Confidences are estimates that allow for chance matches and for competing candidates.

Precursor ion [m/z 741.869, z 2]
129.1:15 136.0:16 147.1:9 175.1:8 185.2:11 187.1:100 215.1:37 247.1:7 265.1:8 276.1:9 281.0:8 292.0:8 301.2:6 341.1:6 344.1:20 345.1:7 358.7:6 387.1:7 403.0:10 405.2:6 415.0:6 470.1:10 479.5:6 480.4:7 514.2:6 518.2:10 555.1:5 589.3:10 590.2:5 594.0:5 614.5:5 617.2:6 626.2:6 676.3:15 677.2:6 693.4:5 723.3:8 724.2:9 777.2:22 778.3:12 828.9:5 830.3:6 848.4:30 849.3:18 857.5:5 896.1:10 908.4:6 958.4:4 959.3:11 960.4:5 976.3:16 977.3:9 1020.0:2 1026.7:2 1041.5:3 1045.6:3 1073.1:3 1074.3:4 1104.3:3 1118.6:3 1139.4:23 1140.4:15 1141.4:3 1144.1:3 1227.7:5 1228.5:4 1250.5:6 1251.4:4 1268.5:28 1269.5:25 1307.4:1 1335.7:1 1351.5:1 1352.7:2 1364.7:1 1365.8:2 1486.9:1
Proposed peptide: TIEYQATSALEEK 99%
Share of listed intensity explained: 65% | Cleavages seen: 11 of 12 | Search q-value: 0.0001 | Taxon: Xenopus laevis | Precursor neutral mass: 1481.723 Da
Marked peaks: 129.1 = y1-H2O | 136.0 = imm. Y | 147.1 = y1 | 187.1 = a2 | 215.1 = b2 | 276.1 = y2 | 344.1 = b3 | 387.1 = y3-H2O | 405.2 = y3 | 518.2 = y4 | 589.3 = y5 | 617.2 = b5-H2O | 676.3 = y6 | 677.2 = y6 13C | 777.2 = y7 | 778.3 = y7 13C | 830.3 = y8-H2O | 848.4 = y8 | 849.3 = y8 13C | 958.4 = y9-H2O | 976.3 = y9 | 977.3 = y9 13C | 1139.4 = y10 | 1140.4 = y10 13C | 1250.5 = y11-H2O | 1251.4 = y11-H2O 13C | 1268.5 = y11 | 1269.5 = y11 13C

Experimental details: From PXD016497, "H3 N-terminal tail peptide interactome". Taxon: Xenopus laevis. Cleaved with trypsin. Tandem mass spectra were obtained on Orbitrap Fusion by means of HCD fragmentation. Fragment tolerance: 0.5 m/z.